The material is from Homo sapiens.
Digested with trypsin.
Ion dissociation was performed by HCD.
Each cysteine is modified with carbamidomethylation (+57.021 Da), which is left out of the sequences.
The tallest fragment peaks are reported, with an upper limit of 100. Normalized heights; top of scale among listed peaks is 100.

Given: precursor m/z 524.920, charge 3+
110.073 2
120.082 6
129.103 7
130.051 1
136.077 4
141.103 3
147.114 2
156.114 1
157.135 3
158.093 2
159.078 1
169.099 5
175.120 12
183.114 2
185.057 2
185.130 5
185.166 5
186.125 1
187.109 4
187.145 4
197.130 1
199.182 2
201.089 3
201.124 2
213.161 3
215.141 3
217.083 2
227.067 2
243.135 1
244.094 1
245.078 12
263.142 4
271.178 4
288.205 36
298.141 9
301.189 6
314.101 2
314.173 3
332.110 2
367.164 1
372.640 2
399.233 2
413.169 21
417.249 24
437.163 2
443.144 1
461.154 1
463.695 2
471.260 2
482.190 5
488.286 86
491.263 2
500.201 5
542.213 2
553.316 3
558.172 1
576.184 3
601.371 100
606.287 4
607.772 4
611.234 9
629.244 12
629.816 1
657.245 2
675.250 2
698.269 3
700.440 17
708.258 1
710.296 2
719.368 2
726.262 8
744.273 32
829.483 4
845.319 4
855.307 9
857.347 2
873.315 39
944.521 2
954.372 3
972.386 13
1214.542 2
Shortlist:
- PAEDSEDEVLAELR (confident, 99%)
Theoretical neutral mass: 1571.7315 Da | Share of listed intensity explained: 85% | Protein match: Transcriptional adapter 3 (TADA3, O75528) | Order not shown by the fragments: P1-A2
Identified fragments: 141.103 -> a2; 157.135 -> LA-CO internal; 158.093 -> y1-NH3; 169.099 -> b2; 175.120 -> y1; 185.130 -> LA internal; 185.166 -> VL-CO internal; 201.089 -> AE internal; 213.161 -> VL internal; 215.141 -> EL-CO internal; 217.083 -> SE internal; 227.067 -> ED-H2O internal; 243.135 -> EL internal; 245.078 -> ED internal; 271.178 -> y2-NH3; 288.205 -> y2; 298.141 -> b3; 301.189 -> y5++; 314.101 -> EDS-H2O internal; 314.173 -> LAE internal; 332.110 -> EDS internal; 413.169 -> b4; 417.249 -> y3; 461.154 -> EDSE internal; 471.260 -> y4-NH3; 482.190 -> b5-H2O; 488.286 -> y4; 500.201 -> b5; 601.371 -> y5; 611.234 -> b6-H2O; 629.244 -> b6; 700.440 -> y6; 726.262 -> b7-H2O; 744.273 -> b7; 829.483 -> y7; 845.319 -> a8; 855.307 -> b8-H2O; 873.315 -> b8; 954.372 -> b9-H2O; 972.386 -> b9